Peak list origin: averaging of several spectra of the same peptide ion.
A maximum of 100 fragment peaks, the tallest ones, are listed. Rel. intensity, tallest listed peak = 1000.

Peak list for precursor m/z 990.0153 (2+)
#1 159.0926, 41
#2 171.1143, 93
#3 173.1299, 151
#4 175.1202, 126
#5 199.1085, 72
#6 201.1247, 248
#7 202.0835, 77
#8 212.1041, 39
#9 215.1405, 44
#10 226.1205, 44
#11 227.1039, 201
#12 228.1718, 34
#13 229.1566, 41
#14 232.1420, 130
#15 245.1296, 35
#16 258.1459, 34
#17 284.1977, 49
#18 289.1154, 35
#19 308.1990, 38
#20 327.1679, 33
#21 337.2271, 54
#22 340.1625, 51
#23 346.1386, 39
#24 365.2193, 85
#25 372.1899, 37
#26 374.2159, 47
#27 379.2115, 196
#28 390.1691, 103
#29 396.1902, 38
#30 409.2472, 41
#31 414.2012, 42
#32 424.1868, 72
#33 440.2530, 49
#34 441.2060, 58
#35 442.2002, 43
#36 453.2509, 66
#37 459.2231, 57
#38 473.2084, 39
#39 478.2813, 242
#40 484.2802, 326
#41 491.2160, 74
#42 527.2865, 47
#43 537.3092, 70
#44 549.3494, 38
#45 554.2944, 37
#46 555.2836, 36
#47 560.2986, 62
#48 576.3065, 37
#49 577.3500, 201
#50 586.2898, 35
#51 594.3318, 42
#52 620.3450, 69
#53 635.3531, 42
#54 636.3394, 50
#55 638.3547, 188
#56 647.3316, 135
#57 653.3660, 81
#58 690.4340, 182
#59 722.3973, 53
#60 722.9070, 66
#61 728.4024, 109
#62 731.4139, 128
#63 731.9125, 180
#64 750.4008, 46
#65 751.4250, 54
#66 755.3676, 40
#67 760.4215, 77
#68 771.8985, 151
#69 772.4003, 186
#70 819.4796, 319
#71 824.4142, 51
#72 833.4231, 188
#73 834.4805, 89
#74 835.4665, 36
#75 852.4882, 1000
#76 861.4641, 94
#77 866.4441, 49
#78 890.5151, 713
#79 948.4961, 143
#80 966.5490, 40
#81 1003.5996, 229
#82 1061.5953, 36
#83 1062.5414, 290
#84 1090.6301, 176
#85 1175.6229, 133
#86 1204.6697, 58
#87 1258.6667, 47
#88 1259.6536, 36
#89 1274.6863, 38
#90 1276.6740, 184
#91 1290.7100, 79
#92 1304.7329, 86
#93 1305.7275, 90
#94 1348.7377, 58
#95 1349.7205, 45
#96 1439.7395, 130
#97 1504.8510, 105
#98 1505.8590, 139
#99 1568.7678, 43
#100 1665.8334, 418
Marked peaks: 159.0926 W immonium | 173.1299 a2 | 175.1202 y1 | 201.1247 b2 | 374.2159 y3 | 390.1691 internal PEY | 491.2160 internal PEYT | 560.2986 y4 | 647.3316 y5 | 760.4215 y6 | 824.4142 y14-H2O++ | 833.4231 y14++ | 861.4641 y7 | 948.4961 y8 | 1062.5414 y9 | 1175.6229 y10 | 1258.6667 y11-H2O | 1259.6536 y11-NH3 | 1276.6740 y11 | 1439.7395 y12 | 1665.8334 y14
Interpretation: SIIPEYTLNSTLSWQAR (very high)
Modifications: none | Calculated monoisotopic mass: 1978.0160 Da | Protein: Ferrienterobactin receptor (fepA, P05825) | Position in protein: 622-638 | Protein's organism: Escherichia coli

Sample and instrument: The origin of the sample is Escherichia coli. The technique used to fragment the peptides was HCD.